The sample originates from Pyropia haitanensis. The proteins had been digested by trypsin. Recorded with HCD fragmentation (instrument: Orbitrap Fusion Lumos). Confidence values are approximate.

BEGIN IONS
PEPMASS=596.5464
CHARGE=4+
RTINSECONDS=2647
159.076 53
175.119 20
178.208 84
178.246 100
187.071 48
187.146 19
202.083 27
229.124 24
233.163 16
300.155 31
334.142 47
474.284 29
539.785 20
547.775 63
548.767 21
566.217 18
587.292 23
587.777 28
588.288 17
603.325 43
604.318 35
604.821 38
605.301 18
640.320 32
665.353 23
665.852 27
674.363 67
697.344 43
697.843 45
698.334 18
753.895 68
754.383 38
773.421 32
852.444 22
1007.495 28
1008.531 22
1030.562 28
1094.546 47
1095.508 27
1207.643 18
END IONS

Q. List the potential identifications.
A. {"GEFLSNTQLDALSSM(ox)VAEGNKR": "99%"}

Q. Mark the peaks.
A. 753.895 (y14 2+) | 674.363 (y6) | 547.775 (y10 2+) | 159.076 (a2) | 187.071 (b2) | 334.142 (b3) | 1094.546 (y10) | 697.843 (y13 2+ iso1) | 697.344 (y13 2+) | 603.325 (y5) | 604.821 (y11 2+ iso1) | 604.318 (y11 2+) | 773.421 (y7) | 300.155 (internal LDA) | 474.284 (y4) | 1007.495 (y9) | 202.083 (internal SN) | 175.119 (y1)

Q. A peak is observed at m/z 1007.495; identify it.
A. At m/z 1007.495: y9, corresponding to the last 9 residues (SMVAEGNKR), charge 1+.